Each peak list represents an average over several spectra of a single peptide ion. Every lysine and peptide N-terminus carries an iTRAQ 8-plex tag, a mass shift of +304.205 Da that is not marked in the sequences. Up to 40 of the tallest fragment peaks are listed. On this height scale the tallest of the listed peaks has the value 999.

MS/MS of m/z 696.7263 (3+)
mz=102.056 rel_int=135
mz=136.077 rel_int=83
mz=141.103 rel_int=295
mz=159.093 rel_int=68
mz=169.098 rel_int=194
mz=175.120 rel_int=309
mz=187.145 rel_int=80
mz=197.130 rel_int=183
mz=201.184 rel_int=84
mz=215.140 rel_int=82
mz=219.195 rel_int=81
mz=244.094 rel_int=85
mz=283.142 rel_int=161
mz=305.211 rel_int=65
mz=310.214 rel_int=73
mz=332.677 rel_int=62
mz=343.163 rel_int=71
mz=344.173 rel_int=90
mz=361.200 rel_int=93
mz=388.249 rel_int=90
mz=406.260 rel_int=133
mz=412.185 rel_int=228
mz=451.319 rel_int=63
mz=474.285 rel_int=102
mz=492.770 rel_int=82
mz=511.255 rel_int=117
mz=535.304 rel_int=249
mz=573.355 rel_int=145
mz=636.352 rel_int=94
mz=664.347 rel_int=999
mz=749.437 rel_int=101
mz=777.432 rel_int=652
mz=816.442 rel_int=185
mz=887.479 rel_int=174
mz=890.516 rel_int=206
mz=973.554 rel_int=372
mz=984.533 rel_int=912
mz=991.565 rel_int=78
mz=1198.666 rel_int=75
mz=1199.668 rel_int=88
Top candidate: TEELLTLPANEVLWR (confidence 0.99)
PTMs: only the fixed ones
Formula: C88[13C]7H154N23[15N]O28
Calculated monoisotopic mass: 2087.1570 Da
Intensity explained: 93%
Cleavages seen: 13 of 14
Organism: Escherichia coli
Order not fixed by the main ion series: N10-E11
Labelled peaks: {"y1 +R": 175.120, "y2 +W": 361.200, "y3 +L": 474.285, "y4 +V": 573.355, "y6 +NE": 816.442, "y7 +A": 887.479, "y8 +P": 984.533, "y8 2+": 492.770, "y10 +TL": 1198.666, "b1 +T": 406.260, "b2 +E": 535.304, "b3 +E": 664.347, "b4 +L": 777.432, "b5 +L": 890.516, "b6 +T": 991.565, "y2-NH3": 344.173, "b6-H2O": 973.554, "a3": 636.352, "a4": 749.437, "PA-CO internal": 141.103, "PA internal": 169.098, "LT-CO internal": 187.145, "LT-H2O internal": 197.130, "LT internal": 215.140, "NE internal": 244.094, "PAN internal": 283.142, "NEV internal": 343.163, "PANE internal": 412.185, "PANEV internal": 511.255, "E immonium": 102.056, "W immonium": 159.093, "whole tag": 305.211, "y10 isotope": 1199.668}

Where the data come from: The sample derives from Escherichia coli. For these spectra the fragmentation method was HCD.